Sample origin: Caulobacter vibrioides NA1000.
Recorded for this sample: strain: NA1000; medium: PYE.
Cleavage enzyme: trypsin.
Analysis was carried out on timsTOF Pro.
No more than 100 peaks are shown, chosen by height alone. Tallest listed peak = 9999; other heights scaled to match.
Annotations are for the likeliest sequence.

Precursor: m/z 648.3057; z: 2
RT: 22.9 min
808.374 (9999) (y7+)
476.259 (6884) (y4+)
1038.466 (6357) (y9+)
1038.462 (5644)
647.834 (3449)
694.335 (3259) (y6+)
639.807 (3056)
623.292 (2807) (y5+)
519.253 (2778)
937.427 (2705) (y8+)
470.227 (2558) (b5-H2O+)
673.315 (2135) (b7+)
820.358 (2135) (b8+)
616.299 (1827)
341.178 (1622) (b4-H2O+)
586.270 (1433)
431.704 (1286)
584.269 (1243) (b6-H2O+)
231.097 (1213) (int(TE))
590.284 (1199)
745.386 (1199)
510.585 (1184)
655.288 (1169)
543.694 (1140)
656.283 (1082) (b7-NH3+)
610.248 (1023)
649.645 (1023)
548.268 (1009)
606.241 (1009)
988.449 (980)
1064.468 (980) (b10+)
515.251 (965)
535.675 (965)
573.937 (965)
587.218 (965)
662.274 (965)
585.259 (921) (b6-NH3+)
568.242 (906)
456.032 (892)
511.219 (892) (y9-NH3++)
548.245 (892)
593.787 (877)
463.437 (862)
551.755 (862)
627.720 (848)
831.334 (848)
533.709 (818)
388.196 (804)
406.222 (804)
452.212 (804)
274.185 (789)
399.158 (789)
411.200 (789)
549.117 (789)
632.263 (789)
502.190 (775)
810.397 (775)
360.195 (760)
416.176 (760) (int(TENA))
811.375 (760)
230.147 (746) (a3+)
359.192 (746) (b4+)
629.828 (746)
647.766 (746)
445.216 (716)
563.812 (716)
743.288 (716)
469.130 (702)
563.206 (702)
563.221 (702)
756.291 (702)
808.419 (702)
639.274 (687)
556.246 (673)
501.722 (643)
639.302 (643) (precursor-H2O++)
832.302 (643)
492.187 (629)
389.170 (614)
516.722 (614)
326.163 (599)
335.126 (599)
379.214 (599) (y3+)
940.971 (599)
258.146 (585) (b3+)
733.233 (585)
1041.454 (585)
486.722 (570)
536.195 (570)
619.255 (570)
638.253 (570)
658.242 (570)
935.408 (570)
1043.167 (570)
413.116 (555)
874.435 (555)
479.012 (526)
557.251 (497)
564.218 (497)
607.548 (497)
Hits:
  TGVTENAM[+15.9949]PFGR | high
Modifications: oxidation on M8; Molecular formula: C54H86N16O19S; Calculated monoisotopic mass: 1294.5976 Da; Share of listed intensity explained: 41%; Bond coverage: 8 of 11; Species: Caulobacter vibrioides; Neutral mass: 1294.597 Da; Order taken from the database: T1-V3, G11-R12